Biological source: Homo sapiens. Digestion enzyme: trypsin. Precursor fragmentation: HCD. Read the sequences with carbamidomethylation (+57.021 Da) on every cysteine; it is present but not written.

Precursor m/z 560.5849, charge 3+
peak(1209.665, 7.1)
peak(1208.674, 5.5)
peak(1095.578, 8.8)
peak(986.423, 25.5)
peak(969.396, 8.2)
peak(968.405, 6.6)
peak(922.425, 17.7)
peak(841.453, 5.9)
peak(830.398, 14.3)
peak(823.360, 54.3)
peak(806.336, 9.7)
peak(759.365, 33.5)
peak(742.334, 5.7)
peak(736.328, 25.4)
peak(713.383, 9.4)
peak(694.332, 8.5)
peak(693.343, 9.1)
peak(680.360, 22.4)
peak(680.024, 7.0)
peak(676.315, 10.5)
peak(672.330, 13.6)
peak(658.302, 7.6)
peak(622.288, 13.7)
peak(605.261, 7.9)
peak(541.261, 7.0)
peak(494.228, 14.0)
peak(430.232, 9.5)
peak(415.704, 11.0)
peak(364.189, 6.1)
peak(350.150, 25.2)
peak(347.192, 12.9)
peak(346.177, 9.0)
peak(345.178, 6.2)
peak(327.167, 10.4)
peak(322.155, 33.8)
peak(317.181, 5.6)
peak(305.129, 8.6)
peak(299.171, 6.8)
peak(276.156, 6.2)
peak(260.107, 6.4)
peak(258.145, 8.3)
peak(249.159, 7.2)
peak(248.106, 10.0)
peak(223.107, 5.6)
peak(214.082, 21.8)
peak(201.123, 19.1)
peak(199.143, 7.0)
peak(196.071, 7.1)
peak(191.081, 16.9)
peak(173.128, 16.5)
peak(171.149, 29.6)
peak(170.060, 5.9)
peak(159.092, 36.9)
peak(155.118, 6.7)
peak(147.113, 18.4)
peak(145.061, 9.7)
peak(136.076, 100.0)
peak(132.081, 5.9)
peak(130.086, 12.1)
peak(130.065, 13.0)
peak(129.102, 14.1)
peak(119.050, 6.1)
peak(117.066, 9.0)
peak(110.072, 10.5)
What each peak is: 147.113 (y1) | 276.156 (y2) | 347.192 (y3) | 494.228 (y4) | 622.288 (y5) | 736.328 (y6) | 823.360 (y7) | 986.423 (y8) | 145.061 (b2) | 345.178 (b4) | 129.102 (y1-H2O) | 130.086 (y1-NH3) | 258.145 (y2-H2O) | 430.232 (y4-CH4SO) | 605.261 (y5-NH3) | 672.330 (y6-CH4SO) | 759.365 (y7-CH4SO) | 806.336 (y7-NH3) | 922.425 (y8-CH4SO) | 968.405 (y8-H2O) | 969.396 (y8-NH3) | 214.082 (b3-H2O) | 327.167 (b4-H2O) | 676.315 (b6-H2O) | 117.066 (a2) | 317.181 (a4) | 173.128 (int(SL-CO)) | 201.123 (int(SL)) | 322.155 (int(YW-CO)) | 346.177 (int(SLY-H2O)) | 350.150 (int(YW)) | 364.189 (int(SLY)) | 136.076 (imm. Y) | 159.092 (imm. W)
Candidates:
#1 GSSLYWYSNQM[+15.9949]AEK | confident, 99%
Modified residues: oxidation on M11 | Chemical formula: C74H106N18O25S | Theoretical neutral mass: 1678.7297 Da | Share of listed intensity explained: 69% | Backbone bonds with an ion: 10 of 13 | Neutral mass: 1678.733 Da